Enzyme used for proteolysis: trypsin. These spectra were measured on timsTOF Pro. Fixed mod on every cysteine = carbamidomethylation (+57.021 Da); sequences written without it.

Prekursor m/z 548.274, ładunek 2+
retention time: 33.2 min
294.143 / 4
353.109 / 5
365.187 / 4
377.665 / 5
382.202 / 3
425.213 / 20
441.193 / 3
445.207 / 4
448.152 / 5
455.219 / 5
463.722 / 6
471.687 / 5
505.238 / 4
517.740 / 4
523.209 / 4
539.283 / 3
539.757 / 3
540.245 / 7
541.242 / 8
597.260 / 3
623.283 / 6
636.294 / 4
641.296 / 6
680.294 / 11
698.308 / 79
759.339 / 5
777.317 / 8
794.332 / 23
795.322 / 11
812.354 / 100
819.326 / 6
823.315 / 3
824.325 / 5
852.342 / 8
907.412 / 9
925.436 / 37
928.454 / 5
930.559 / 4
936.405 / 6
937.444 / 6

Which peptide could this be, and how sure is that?
GILNGTDYSR (confident, 99%)

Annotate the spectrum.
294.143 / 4 [n/a]
353.109 / 5 [n/a]
365.187 / 4 [n/a]
377.665 / 5 [n/a]
382.202 / 3 [n/a]
425.213 / 20 [y3]
441.193 / 3 [n/a]
445.207 / 4 [n/a]
448.152 / 5 [n/a]
455.219 / 5 [n/a]
463.722 / 6 [n/a]
471.687 / 5 [n/a]
505.238 / 4 [n/a]
517.740 / 4 [n/a]
523.209 / 4 [y4-NH3]
539.283 / 3 [b6-NH3]
539.757 / 3 [prec-NH3^2+]
540.245 / 7 [y4]
541.242 / 8 [n/a]
597.260 / 3 [n/a]
623.283 / 6 [y5-H2O]
636.294 / 4 [n/a]
641.296 / 6 [y5]
680.294 / 11 [y6-H2O]
698.308 / 79 [y6]
759.339 / 5 [n/a]
777.317 / 8 [n/a]
794.332 / 23 [y7-H2O]
795.322 / 11 [y7-NH3]
812.354 / 100 [y7]
819.326 / 6 [n/a]
823.315 / 3 [n/a]
824.325 / 5 [n/a]
852.342 / 8 [n/a]
907.412 / 9 [y8-H2O]
925.436 / 37 [y8]
928.454 / 5 [n/a]
930.559 / 4 [n/a]
936.405 / 6 [n/a]
937.444 / 6 [n/a]

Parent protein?
TonB-linked outer membrane protein, SusC/RagA family (SAMN05444388_10450, A0A1M5M556), residues 316 to 325.

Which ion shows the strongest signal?
The peak at m/z 812.354 is y7: the last 7 residues (NGTDYSR), charge 1+.

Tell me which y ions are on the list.
y3, y4, y5, y6, y7 and y8.

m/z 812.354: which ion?
The signal at m/z 812.354 corresponds to y7, namely the last 7 residues (NGTDYSR), charge 1+.